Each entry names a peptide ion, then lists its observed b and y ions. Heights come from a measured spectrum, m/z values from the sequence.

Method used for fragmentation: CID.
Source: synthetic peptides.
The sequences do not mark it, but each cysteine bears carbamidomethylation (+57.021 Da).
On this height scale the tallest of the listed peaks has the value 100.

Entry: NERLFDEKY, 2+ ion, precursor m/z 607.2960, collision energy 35
[182.081, 1] y1+
[310.176, 7] y2+
[400.194, 5] b3+
[439.219, 34] y3+
[485.753, 4] y7++
[513.278, 7] b4+
[516.759, 7] b8++
[550.275, 1] y8++
[554.246, 4] y4+
[660.346, 19] b5+
[701.314, 2] y5+
[775.373, 100] b6+
[814.398, 2] y6+
[904.416, 54] b7+
[970.499, 1] y7+
[1032.511, 7] b8+

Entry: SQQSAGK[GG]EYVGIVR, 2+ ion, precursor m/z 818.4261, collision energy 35
[274.187, 14] y2+
[344.156, 7] b3+
[387.271, 6] y3+
[431.188, 6] b4+
[444.293, 80] y4+
[465.717, 3] b8++
[502.226, 6] b5+
[539.306, 2] y8++
[543.361, 36] y5+
[559.247, 3] b6+
[567.817, 3] y9++
[603.336, 5] y10++
[646.852, 6] y11++
[706.425, 52] y6+
[710.881, 21] y12++
[731.370, 2] b13++
[774.910, 3] y13++
[801.385, 27] b7+
[835.467, 65] y7+
[930.428, 15] b8+
[1077.605, 19] y8+
[1093.491, 12] b9+
[1134.627, 100] y9+
[1192.559, 41] b10+
[1205.664, 38] y10+
[1249.581, 4] b11+
[1292.696, 51] y11+
[1362.665, 15] b12+
[1420.754, 11] y12+
[1461.733, 14] b13+

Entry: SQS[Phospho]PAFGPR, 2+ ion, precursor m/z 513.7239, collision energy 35
[175.119, 6] y1+
[216.098, 59] b2+
[272.172, 12] y2+
[322.679, 5] y6++
[329.193, 91] y3+
[383.096, 37] b3+
[406.179, 3] y7++
[470.208, 11] y8++
[476.262, 30] y4+
[480.149, 6] b4+
[547.299, 6] y5+
[551.186, 7] b5+
[644.352, 100] y6+
[698.255, 12] b6+
[755.276, 4] b7+
[811.350, 79] y7+
[852.329, 2] b8+

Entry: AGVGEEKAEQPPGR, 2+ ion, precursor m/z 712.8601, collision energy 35
[232.140, 1] y2+
[329.193, 7] y3+
[414.198, 3] b5+
[426.246, 100] y4+
[441.743, 3] y8++
[506.265, 6] y9++
[543.241, 8] b6+
[554.305, 39] y5+
[570.786, 3] y10++
[599.297, 35] y11++
[625.804, 1] b13++
[648.831, 20] y12++
[671.336, 14] b7+
[677.341, 6] y13++
[683.347, 35] y6+
[742.373, 16] b8+
[754.384, 66] y7+
[871.416, 32] b9+
[882.479, 38] y8+
[999.474, 70] b10+
[1011.522, 28] y9+
[1096.527, 5] b11+
[1140.564, 4] y10+
[1197.586, 6] y11+
[1250.601, 1] b13+

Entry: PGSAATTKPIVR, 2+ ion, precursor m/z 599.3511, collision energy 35
[175.119, 4] y1+
[242.114, 12] b3+
[274.187, 3] y2+
[313.151, 12] b4+
[357.693, 2] b8++
[384.188, 15] b5+
[387.271, 2] y3+
[407.761, 3] y7++
[443.279, 6] y8++
[462.761, 2] b10++
[478.798, 15] y9++
[484.324, 83] y4+
[485.235, 24] b6+
[512.295, 7] b11++
[522.314, 32] y10++
[550.825, 31] y11++
[586.283, 5] b7+
[612.419, 37] y5+
[713.467, 64] y6+
[714.378, 47] b8+
[811.431, 3] b9+
[814.515, 100] y7+
[885.552, 51] y8+
[924.515, 3] b10+
[956.589, 9] y9+
[1023.583, 15] b11+
[1043.621, 5] y10+
[1100.642, 5] y11+

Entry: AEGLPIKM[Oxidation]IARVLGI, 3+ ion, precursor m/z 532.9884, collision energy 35
[189.123, 3] y2+
[201.087, 7] b2+
[258.108, 6] b3+
[371.193, 10] b4+
[428.733, 2] b8++
[444.770, 1] y8++
[485.276, 4] b9++
[508.818, 2] y9++
[520.794, 3] b10++
[557.377, 4] y5+
[598.845, 1] b11++
[613.886, 100] y11++
[628.414, 7] y6+
[648.379, 6] b12++
[670.428, 4] y12++
[698.939, 58] y13++
[704.921, 26] b13++
[709.424, 1] b7+
[733.432, 14] b14++
[741.498, 2] y7+
[763.460, 3] y14++
[856.460, 1] b8+